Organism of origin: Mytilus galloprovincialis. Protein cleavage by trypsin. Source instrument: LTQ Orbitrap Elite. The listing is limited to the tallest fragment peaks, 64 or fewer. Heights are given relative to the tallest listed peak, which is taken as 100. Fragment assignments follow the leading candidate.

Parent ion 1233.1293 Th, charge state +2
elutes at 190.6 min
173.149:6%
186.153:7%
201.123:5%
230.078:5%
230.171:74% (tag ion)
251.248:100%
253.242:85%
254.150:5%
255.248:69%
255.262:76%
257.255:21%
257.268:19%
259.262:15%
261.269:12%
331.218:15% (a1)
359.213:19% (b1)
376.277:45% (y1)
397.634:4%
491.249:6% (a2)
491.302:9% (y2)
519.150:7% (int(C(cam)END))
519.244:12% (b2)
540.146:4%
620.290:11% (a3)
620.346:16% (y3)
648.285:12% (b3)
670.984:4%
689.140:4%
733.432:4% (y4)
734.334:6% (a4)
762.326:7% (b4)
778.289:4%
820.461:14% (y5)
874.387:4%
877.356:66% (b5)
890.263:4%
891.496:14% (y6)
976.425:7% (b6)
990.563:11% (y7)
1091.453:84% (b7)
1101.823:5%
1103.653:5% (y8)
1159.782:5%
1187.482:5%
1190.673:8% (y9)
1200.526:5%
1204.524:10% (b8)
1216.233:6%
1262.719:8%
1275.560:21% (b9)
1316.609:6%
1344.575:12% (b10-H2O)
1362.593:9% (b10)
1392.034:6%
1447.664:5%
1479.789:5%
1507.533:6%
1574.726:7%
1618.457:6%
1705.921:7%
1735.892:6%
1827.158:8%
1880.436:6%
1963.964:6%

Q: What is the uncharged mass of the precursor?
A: 2464.244 Da, found by subtracting 1.00728 from the m/z and multiplying the difference by 2.

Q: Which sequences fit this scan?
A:
1. (tmt)-EC(cam)ENDVDIASIVASIEDK(tmt)	99%

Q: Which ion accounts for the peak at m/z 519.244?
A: The identity of the m/z 519.244 peak is b2: the first 2 residues (EC), charge 1+.

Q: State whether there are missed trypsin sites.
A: Zero missed sites.